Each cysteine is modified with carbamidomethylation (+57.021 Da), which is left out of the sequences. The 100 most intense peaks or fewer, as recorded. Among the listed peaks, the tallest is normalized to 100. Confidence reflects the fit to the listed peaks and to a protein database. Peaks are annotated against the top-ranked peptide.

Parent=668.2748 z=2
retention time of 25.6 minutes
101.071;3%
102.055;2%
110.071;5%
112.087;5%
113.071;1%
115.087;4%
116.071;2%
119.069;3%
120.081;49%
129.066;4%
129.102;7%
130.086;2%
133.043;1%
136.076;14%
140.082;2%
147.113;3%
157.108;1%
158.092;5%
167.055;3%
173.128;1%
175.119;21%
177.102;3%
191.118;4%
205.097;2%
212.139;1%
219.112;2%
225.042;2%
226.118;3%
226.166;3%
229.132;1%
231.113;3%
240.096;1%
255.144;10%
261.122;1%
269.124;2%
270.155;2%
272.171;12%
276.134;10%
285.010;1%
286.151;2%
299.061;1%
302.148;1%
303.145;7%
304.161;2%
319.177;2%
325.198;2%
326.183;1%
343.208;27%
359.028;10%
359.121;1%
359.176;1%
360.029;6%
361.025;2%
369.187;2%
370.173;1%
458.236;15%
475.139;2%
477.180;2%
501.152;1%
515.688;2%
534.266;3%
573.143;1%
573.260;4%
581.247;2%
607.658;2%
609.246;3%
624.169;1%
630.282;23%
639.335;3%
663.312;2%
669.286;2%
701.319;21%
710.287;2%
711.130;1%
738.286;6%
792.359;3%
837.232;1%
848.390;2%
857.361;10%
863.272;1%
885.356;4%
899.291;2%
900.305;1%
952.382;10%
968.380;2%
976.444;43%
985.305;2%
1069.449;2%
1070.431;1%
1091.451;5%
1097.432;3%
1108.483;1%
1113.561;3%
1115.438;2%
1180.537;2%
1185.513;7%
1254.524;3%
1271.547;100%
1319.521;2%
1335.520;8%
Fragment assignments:
y1	175.12
y2	304.16
b4	609.25
b5	738.29
b6	885.36
y1-H2O	157.11
y1-NH3	158.09
y2-H2O	286.15
y4-CH4SO	534.27
y5-CH4SO	663.31
y5-NH3	710.29
y7-CH4SO	952.38
y8-CH4SO	1108.48
b2-NH3	303.15
b8-CH4SO	1097.43
a4	581.25
a6	857.36
immonium E	102.06
immonium R-NH3	112.09
immonium F	120.08
immonium C(cam)	133.04
immonium Y	136.08
Proposed peptide: YRCEEFM[+15.9949]ER, very high, 99%
Calculated monoisotopic mass: 1334.5384 Da | Precursor mass error: -2.5 ppm | Intensity explained: 27%

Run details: The sample derives from Schistosoma mansoni. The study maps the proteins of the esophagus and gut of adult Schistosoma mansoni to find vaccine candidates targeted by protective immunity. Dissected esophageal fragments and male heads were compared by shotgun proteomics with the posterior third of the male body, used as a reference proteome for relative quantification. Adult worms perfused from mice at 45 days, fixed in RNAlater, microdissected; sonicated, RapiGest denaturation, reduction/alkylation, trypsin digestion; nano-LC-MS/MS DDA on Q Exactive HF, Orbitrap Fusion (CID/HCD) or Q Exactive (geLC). Experimental condition: material: male posterior third (back end); time: adult, 45 days after mouse infection; sex: male. Digestion enzyme: trypsin.